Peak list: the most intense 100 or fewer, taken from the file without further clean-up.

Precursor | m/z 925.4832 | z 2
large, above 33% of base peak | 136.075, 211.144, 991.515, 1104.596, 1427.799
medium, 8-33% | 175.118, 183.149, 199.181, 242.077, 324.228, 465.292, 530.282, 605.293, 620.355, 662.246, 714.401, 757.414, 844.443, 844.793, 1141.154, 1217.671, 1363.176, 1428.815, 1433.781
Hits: {"DSGYPLIIFSHGLGAFR": "99%"}
Modified residues: none | Chemical formula: C87H128N22O23 | Calculated monoisotopic mass: 1848.9523 Da | Precursor error: -0.2 ppm | Matched intensity: 81% | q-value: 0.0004 | Measured neutral mass: 1848.952 Da | Stretches of unproven order: D1-Y4, P5-L6, G12-F16
Assignments: 991.52 (y(9)), 1104.60 (y(10)), 1427.80 (y(13)), 211.14 (internal-PL), 136.08 (imm Y), 620.36 (y(6)), 1217.67 (y(11)), 844.44 (y(8)), 242.08 (b(3)-H2O), 324.23 (internal-PLI), 714.40 (y(13)^2+), 757.41 (y(7)), 183.15 (internal-PL-CO), 175.12 (y(1))

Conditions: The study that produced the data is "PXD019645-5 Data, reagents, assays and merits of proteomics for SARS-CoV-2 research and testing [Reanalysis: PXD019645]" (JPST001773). Peptides were produced with trypsin as the protease. For these measurements the instrument was Orbitrap Fusion Lumos.